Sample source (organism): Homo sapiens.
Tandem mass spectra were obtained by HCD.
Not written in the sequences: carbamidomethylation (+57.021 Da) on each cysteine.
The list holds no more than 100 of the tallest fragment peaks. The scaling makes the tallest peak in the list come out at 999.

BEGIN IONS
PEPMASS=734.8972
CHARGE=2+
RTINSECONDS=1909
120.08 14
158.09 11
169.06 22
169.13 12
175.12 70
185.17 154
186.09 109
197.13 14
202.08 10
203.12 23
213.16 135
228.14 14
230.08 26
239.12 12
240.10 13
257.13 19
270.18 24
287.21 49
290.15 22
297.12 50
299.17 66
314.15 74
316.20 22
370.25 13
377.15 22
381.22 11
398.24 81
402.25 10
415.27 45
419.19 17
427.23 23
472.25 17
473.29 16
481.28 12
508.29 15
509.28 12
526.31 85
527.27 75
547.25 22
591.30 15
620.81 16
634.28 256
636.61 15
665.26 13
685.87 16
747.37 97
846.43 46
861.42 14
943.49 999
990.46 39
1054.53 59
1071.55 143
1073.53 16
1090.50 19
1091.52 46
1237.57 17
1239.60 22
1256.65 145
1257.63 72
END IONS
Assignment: VLGQQPVISQEDR
Estimated probability: 99%
Chemical formula: C62H105N19O22
Mass error: +8.0 ppm
Explained intensity: 77%
Bond coverage: 11 of 12
From protein: E3 ubiquitin-protein ligase rififylin (RFFL, Q8WZ73)
Residues: 133-145
Neutral mass: 1467.780 Da
Order taken from the database: V1-L2
Fragment ions:
ion	m/z
y1-NH3	158.09
int. PV-CO	169.13
y1	175.12
a2	185.17
int. GQ	186.09
int. PV	197.13
b2	213.16
int. QQ	257.13
b3	270.18
y2	290.15
int. LGQ	299.17
int. GQQ	314.15
a4	370.25
b4-NH3	381.22
b4	398.24
y3	419.19
int. LGQQ	427.23
y8++	472.25
b5-H2O	508.29
b5	526.31
y9-H2O++	527.27
y4	547.25
y10-H2O++	591.30
y5	634.28
y6	747.37
y7	846.43
y8	943.49
y9-NH3	1054.53
y9	1071.55
y11-NH3	1239.60